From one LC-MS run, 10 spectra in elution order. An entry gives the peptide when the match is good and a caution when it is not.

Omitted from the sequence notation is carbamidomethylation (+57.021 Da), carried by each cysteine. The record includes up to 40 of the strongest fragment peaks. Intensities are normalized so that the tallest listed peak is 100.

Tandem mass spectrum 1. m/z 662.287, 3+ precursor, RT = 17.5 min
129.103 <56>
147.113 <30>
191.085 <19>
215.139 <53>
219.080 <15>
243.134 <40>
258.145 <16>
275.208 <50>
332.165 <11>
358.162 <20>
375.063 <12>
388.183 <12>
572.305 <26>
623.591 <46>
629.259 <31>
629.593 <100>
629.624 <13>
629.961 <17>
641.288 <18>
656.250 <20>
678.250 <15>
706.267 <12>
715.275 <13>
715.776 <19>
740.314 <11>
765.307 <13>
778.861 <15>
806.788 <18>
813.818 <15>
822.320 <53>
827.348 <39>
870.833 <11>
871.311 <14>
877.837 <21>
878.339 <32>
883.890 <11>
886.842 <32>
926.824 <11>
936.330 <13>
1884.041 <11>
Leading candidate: M[+15.9949]ALSSSHSSEGRS[+79.9663]PPSSGK
Estimated probability: 0.55
Lower-ranked matches: M[+15.9949]ALSSSHS[+79.9663]SEGRSPPSSGK (0.10); M[+15.9949]ALSSS[+79.9663]HSSEGRSPPSSGK (0.10); M[+15.9949]ALSSSHSS[+79.9663]EGRSPPSSGK (0.10)
Too few site-determining ions to place the modification firmly.
Measured neutral mass: 1983.839 Da
Marked peaks (first sequence): 147.113 y_1 | 572.305 y_6 | 740.314 y_14(2+) | 827.348 y_16(2+) | 883.890 y_17(2+) | 219.080 b_2 | 332.165 b_3 | 129.103 y_1-H2O | 191.085 a_2 | 629.624 precursor-H3PO4(3+) | 629.961 precursor-H3PO4(3+) iso1

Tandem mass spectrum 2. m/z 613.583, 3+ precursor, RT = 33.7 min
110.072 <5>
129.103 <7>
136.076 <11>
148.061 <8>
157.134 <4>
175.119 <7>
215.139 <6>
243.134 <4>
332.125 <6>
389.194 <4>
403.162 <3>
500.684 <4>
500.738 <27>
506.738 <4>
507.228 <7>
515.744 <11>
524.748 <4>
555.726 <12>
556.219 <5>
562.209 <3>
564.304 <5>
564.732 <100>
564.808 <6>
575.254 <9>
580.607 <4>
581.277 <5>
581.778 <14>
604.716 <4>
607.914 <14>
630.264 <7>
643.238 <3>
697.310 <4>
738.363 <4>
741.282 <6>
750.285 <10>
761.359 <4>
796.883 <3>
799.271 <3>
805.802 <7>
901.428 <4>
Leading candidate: QGYACPYYHNS[+79.9663]KDR
Estimated probability: 0.90
Lower-ranked matches: -
Chemical formula: C76H108N23O27PS
Calculated monoisotopic mass: 1837.7243 Da
Explained intensity: 19%
Measured neutral mass: 1837.727 Da
Marked peaks: 175.119 y_1 | 630.264 y_9(2+) | 738.363 y_6-H3PO4 | 901.428 y_7-H3PO4 | 581.277 y_9-H3PO4(2+) | 332.125 b_3-NH3 | 403.162 b_4-NH3 | 562.209 b_5-H2O | 607.914 precursor-NH3(3+) | 110.072 imm. H | 136.076 imm. Y

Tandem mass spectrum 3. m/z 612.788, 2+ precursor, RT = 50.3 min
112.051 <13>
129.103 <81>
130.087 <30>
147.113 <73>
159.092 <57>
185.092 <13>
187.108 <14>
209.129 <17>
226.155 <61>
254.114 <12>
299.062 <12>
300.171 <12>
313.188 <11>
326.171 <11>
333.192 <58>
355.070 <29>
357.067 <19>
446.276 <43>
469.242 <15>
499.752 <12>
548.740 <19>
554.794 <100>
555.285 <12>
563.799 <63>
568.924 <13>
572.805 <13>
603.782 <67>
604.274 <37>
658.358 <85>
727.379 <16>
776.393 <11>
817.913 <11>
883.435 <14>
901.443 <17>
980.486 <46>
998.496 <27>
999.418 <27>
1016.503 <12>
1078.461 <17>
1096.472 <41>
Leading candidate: KPSSS[+79.9663]PDLWK
Estimated probability: 0.90
Lower-ranked matches: KPSS[+79.9663]SPDLWK (0.05)
Too few site-determining ions to place the modification firmly.
Chemical formula: C52H82N13O19P
Calculated monoisotopic mass: 1223.5588 Da
Explained intensity: 77%
Measured neutral mass: 1223.561 Da
Marked peaks (first sequence): 147.113 y_1 | 333.192 y_2 | 446.276 y_3 | 658.358 y_5 | 999.418 y_8 | 1096.472 y_9 | 548.740 y_9(2+) | 226.155 b_2 | 313.188 b_3 | 1078.461 b_9 | 129.103 y_1-H2O | 130.087 y_1-NH3 | 727.379 y_6-H3PO4 | 901.443 y_8-H3PO4 | 998.496 y_9-H3PO4 | 499.752 y_9-H3PO4(2+) | 209.129 b_2-NH3 | 469.242 b_5-H3PO4 | 980.486 b_9-H3PO4 | 563.799 precursor-H3PO4(2+) | 603.782 precursor-H2O(2+) | 604.274 precursor-NH3(2+) | 185.092 internal PS | 300.171 internal LW | 326.171 internal PDL | 159.092 imm. W

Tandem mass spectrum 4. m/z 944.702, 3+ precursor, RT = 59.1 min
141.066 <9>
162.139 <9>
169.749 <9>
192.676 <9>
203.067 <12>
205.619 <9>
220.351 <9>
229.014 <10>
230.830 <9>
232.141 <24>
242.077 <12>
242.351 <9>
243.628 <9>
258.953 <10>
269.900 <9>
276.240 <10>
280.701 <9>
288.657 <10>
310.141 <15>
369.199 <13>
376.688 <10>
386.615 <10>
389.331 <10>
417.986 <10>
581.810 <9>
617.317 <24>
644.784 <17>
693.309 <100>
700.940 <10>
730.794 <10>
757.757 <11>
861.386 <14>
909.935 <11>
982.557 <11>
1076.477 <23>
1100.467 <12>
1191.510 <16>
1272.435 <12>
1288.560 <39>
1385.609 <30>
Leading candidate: GTSDSSSGNVSEGDS[+79.9663]PPDSQEDTFHGR
Estimated probability: 0.35
Lower-ranked matches: GTSDSSS[+79.9663]GNVSEGDSPPDSQEDTFHGR (0.20); GTSDSSSGNVS[+79.9663]EGDSPPDSQEDTFHGR (0.20)
Too few site-determining ions to place the modification firmly.
Measured neutral mass: 2831.084 Da
Marked peaks (first sequence): 232.141 y_2 | 369.199 y_3 | 617.317 y_5 | 861.386 y_7 | 1076.477 y_9 | 1191.510 y_10 | 1288.560 y_11 | 644.784 y_11(2+) | 1385.609 y_12 | 693.309 y_12(2+) | 1100.467 y_21-H3PO4(2+) | 141.066 b_2-H2O | 203.067 internal SD | 310.141 internal PPD

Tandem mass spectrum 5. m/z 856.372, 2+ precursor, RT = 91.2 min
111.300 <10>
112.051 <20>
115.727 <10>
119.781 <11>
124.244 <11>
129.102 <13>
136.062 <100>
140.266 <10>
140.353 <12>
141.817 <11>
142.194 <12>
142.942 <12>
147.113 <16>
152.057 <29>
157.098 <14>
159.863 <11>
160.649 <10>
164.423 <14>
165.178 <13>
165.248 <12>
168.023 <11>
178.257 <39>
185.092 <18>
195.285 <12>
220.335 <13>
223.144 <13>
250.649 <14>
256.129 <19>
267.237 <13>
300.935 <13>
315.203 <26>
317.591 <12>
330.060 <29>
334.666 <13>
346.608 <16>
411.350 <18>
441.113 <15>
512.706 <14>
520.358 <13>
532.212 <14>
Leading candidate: SPAPSNPTLS[+79.9663]PST[+79.9663]PAK
Estimated probability: 0.25
Lower-ranked matches: SPAPS[+79.9663]NPTLS[+79.9663]PSTPAK (0.20); SPAPS[+79.9663]NPTLSPST[+79.9663]PAK (0.10); SPAPSNPTLS[+79.9663]PS[+79.9663]TPAK (0.10)
Too few site-determining ions to place the modification firmly.
Measured neutral mass: 1710.729 Da
Marked peaks (first sequence): 147.113 y_1 | 315.203 y_3 | 185.092 b_2 | 256.129 b_3 | 129.102 y_1-H2O | 157.098 a_2

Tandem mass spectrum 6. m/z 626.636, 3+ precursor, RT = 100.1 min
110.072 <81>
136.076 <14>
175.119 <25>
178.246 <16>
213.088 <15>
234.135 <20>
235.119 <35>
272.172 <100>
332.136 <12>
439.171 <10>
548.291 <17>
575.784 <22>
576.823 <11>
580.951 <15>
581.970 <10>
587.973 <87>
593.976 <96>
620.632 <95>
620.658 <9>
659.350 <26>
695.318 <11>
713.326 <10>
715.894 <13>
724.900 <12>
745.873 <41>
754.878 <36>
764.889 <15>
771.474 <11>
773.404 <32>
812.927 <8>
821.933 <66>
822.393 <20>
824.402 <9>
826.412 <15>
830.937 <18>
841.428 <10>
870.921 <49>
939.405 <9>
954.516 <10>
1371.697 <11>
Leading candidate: HPDISYILGTEGRS[+79.9663]PR
Estimated probability: 0.98
Lower-ranked matches: -
Chemical formula: C78H125N24O28P
Calculated monoisotopic mass: 1876.8833 Da
Explained intensity: 72%
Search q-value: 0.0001
Measured neutral mass: 1876.886 Da
Marked peaks: 175.119 y_1 | 272.172 y_2 | 439.171 y_3 | 939.405 y_8 | 822.393 y_14(2+) | 870.921 y_15(2+) | 580.951 y_15(3+) | 235.119 b_2 | 713.326 b_6 | 826.412 b_7 | 841.428 y_8-H3PO4 | 954.516 y_9-H3PO4 | 659.350 y_12-H3PO4(2+) | 715.894 y_13-H3PO4(2+) | 773.404 y_14-H3PO4(2+) | 821.933 y_15-H3PO4(2+) | 332.136 b_3-H2O | 695.318 b_6-H2O | 754.878 b_14-H3PO4(2+) | 593.976 precursor-H3PO4(3+) | 620.632 precursor-H2O(3+) | 213.088 internal PD | 110.072 imm. H | 136.076 imm. Y

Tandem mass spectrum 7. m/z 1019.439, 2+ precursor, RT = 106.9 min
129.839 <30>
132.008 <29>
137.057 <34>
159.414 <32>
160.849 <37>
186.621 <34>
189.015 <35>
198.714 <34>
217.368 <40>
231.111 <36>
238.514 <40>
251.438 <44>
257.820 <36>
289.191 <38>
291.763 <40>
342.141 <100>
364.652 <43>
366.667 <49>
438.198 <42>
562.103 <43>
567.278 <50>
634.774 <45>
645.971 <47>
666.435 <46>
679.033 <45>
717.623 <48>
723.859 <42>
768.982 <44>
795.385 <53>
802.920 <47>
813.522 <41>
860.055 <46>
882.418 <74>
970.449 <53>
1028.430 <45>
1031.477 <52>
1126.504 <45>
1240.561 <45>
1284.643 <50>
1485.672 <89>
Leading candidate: TGS[+79.9663]NISGASSDVSLDEQYK
Estimated probability: 0.45
Lower-ranked matches: T[+79.9663]GSNISGASSDVSLDEQYK (0.40)
Too few site-determining ions to place the modification firmly.
Measured neutral mass: 2036.863 Da
Marked peaks (first sequence): 567.278 y_4 | 795.385 y_6 | 882.418 y_7 | 1485.672 y_14 | 342.141 b_4-H3PO4 | 970.449 precursor-H3PO4(2+)

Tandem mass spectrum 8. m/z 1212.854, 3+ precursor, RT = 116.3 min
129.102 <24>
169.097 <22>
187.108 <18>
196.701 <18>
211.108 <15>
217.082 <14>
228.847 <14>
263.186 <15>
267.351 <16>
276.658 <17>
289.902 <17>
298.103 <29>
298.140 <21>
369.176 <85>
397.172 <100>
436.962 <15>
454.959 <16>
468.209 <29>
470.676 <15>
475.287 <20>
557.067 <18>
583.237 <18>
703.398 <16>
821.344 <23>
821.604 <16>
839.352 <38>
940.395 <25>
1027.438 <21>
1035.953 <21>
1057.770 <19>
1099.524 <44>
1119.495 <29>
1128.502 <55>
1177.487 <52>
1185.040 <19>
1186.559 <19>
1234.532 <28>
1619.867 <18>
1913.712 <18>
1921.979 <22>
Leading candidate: [-17.0265]-QADVADQQTTELPAENGETENQSPAS[+79.9663]EEEKEAK
Estimated probability: 0.85
Lower-ranked matches: -
Chemical formula: C144H227N40O68P
Calculated monoisotopic mass: 3635.5272 Da
Explained intensity: 60%
Measured neutral mass: 3635.540 Da
Marked peaks: 475.287 y_4 | 1177.487 y_21(2+) | 298.103 b_3 | 397.172 b_4 | 468.209 b_5 | 583.237 b_6 | 839.352 b_8 | 940.395 b_9 | 129.102 y_1-H2O | 1099.524 y_10-H3PO4 | 1186.559 y_11-H3PO4 | 1128.502 y_21-H3PO4(2+) | 1185.040 y_22-H3PO4(2+) | 821.344 b_8-H2O | 369.176 a_4 | 169.097 internal PA | 298.140 internal PAE

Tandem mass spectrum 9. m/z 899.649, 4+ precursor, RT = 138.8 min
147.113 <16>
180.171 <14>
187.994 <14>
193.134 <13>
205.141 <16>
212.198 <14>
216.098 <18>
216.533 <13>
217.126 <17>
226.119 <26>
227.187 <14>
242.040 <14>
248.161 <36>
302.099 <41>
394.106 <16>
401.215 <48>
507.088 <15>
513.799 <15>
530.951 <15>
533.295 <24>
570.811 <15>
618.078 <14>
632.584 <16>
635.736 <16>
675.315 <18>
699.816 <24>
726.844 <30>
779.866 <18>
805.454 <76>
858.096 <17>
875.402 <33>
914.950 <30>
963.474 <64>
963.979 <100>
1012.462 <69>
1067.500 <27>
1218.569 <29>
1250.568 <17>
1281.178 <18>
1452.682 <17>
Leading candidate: T[+79.9663]PQMHGTELANSPQPPPLS[+79.9663]PHPCDVVDEGVTK
Estimated probability: 0.30
Lower-ranked matches: TPQMHGTELANS[+79.9663]PQPPPLS[+79.9663]PHPCDVVDEGVTK (0.25); TPQMHGT[+79.9663]ELANSPQPPPLS[+79.9663]PHPCDVVDEGVTK (0.05)
Too few site-determining ions to place the modification firmly.
Measured neutral mass: 3594.567 Da
Marked peaks (first sequence): 147.113 y_1 | 248.161 y_2 | 533.295 y_5 | 1218.569 y_11 | 1452.682 y_13 | 726.844 y_13(2+) | 1012.462 y_18(2+) | 675.315 y_18(3+) | 914.950 y_17-H3PO4(2+) | 963.474 y_18-H3PO4(2+) | 302.099 internal DEG | 963.979 y_18-H3PO4(2+) iso1

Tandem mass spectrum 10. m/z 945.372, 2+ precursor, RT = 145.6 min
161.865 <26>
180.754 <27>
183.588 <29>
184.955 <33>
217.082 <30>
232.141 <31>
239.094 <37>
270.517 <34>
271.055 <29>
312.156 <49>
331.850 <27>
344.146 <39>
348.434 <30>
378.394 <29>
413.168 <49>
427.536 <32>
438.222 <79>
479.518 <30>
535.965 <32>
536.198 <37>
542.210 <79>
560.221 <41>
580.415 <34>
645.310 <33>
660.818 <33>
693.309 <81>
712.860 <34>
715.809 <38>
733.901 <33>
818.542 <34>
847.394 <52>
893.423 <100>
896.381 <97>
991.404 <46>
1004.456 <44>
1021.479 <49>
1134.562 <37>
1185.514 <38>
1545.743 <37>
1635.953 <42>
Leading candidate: DDISEIQSLAS[+79.9663]DHS[+79.9663]GR
Estimated probability: 0.60
Lower-ranked matches: DDISEIQS[+79.9663]LASDHS[+79.9663]GR (0.25)
Too few site-determining ions to place the modification firmly.
Measured neutral mass: 1888.729 Da
Marked peaks (first sequence): 232.141 y_2 | 536.198 y_4 | 344.146 b_3 | 560.221 b_5 | 438.222 y_4-H3PO4 | 991.404 y_9-H3PO4 | 413.168 b_4-H2O | 542.210 b_5-H2O | 896.381 precursor-H3PO4(2+)

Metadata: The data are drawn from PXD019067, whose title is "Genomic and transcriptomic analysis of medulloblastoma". The sample derives from Mus musculus. Experimental condition: material: cerebellar neural progenitor cells (primary culture); extract: phosphopeptides. enzyme=trypsin. The mass spectrometer used for acquisition was LTQ Orbitrap Elite.